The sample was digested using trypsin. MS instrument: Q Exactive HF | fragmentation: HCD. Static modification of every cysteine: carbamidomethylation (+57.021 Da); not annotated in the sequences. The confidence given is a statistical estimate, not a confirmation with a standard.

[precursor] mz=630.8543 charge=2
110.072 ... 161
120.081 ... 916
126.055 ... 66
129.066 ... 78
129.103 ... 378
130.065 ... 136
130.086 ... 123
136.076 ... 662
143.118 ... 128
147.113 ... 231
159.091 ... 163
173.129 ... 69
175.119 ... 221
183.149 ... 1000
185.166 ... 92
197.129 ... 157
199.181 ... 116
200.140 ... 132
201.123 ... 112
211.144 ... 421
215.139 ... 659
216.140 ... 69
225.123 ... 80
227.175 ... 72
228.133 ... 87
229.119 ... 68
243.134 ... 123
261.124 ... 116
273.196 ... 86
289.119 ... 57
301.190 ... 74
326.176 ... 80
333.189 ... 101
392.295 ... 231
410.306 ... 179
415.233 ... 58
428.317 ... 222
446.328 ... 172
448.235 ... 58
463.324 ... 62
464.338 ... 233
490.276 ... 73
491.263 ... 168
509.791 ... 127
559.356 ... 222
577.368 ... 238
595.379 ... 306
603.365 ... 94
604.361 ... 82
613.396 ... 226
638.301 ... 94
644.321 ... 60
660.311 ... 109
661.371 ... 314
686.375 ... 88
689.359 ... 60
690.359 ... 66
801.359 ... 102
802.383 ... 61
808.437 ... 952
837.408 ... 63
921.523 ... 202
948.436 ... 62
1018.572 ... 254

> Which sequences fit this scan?
EIPIFGLGTWK [confident]

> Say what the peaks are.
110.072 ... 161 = n/a
120.081 ... 916 = imm F
126.055 ... 66 = n/a
129.066 ... 78 = n/a
129.103 ... 378 = y1-H2O
130.065 ... 136 = n/a
130.086 ... 123 = y1-NH3
136.076 ... 662 = n/a
143.118 ... 128 = n/a
147.113 ... 231 = y1
159.091 ... 163 = imm W
173.129 ... 69 = n/a
175.119 ... 221 = n/a
183.149 ... 1000 = n/a
185.166 ... 92 = n/a
197.129 ... 157 = n/a
199.181 ... 116 = n/a
200.140 ... 132 = n/a
201.123 ... 112 = n/a
211.144 ... 421 = n/a
215.139 ... 659 = a2
216.140 ... 69 = a2 M+1
225.123 ... 80 = b2-H2O
227.175 ... 72 = n/a
228.133 ... 87 = internal-GLG
229.119 ... 68 = n/a
243.134 ... 123 = b2
261.124 ... 116 = n/a
273.196 ... 86 = n/a
289.119 ... 57 = n/a
301.190 ... 74 = n/a
326.176 ... 80 = n/a
333.189 ... 101 = y2
392.295 ... 231 = n/a
410.306 ... 179 = n/a
415.233 ... 58 = internal-PIFG
428.317 ... 222 = n/a
446.328 ... 172 = n/a
448.235 ... 58 = n/a
463.324 ... 62 = n/a
464.338 ... 233 = n/a
490.276 ... 73 = n/a
491.263 ... 168 = y4
509.791 ... 127 = y9²⁺
559.356 ... 222 = n/a
577.368 ... 238 = n/a
595.379 ... 306 = n/a
603.365 ... 94 = n/a
604.361 ... 82 = n/a
613.396 ... 226 = n/a
638.301 ... 94 = n/a
644.321 ... 60 = n/a
660.311 ... 109 = n/a
661.371 ... 314 = y6
686.375 ... 88 = n/a
689.359 ... 60 = n/a
690.359 ... 66 = n/a
801.359 ... 102 = n/a
802.383 ... 61 = n/a
808.437 ... 952 = y7
837.408 ... 63 = n/a
921.523 ... 202 = y8
948.436 ... 62 = n/a
1018.572 ... 254 = y9

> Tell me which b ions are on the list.
b2.

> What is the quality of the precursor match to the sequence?
Calculated m/z: 630.8530; error: +2.1 ppm.

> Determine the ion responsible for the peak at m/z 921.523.
For m/z 921.523, the assignment is y8: the last 8 residues (IFGLGTWK), charge 1+.